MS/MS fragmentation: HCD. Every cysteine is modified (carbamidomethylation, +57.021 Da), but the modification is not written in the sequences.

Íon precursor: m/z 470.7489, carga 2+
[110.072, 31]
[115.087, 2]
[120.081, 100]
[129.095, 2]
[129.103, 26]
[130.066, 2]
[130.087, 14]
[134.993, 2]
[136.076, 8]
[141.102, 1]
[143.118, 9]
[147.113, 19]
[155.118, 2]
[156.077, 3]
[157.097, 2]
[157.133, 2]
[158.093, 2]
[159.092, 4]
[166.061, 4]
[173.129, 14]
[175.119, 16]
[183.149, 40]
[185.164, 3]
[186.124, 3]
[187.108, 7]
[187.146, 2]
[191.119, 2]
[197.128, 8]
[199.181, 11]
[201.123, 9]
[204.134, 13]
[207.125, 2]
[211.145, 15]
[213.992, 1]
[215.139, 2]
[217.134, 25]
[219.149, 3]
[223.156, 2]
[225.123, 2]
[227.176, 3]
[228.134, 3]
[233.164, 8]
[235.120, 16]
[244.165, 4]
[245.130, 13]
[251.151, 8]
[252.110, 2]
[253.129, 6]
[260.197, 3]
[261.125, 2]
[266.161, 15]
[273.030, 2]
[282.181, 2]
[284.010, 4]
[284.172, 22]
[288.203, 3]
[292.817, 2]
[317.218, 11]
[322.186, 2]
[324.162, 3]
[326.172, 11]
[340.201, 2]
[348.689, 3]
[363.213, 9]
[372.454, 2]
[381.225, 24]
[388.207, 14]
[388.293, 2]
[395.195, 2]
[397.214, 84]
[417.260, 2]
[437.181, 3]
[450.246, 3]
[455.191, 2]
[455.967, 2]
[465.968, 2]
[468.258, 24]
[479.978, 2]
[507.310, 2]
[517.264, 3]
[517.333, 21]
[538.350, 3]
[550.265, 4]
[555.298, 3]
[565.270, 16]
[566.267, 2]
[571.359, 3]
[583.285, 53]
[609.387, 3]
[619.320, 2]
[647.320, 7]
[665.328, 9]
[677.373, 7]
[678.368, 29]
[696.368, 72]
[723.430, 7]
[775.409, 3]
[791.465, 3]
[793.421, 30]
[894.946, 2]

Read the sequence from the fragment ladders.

The precursor sits at m/z 470.7489 with charge 2+, so the neutral mass is 939.483 Da.

The y ions, taken from the C-terminus, build up from water plus a proton (19.018):
y1 147.113: +128.095 = K
y2 284.172: +137.059 = H
y3 381.225: +97.053 = P
y4 468.258: +87.033 = S
y5 583.285: +115.027 = D
y6 696.368: +113.083 = L/I
y7 793.421: +97.053 = P
How far from the last y ion to MH+? 147.07 = F

The peptide matched here is FPLDSPHK; its mass is calculated as 939.481 Da. These steps cannot tell L from I.

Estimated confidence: confident, 99%
Peak labels: 110.072 [imm. H], 120.081 [imm. F], 129.103 [y1-H2O], 130.087 [y1-NH3], 147.113 [y1], 183.149 [PL-CO internal], 207.125 [PH-CO internal], 211.145 [PL internal], 217.134 [a2], 235.120 [PH internal], 245.130 [b2], 266.161 [y2-H2O], 284.172 [y2], 326.172 [PLD internal], 340.201 [b3-H2O], 348.689 [y6++], 363.213 [y3-H2O], 381.225 [y3], 388.207 [y7-H2O++], 397.214 [y7++], 437.181 [DSPH internal], 450.246 [y4-H2O], 468.258 [y4], 565.270 [y5-H2O], 583.285 [y5], 647.320 [PLDSPH internal], 696.368 [y6], 775.409 [y7-H2O], 793.421 [y7]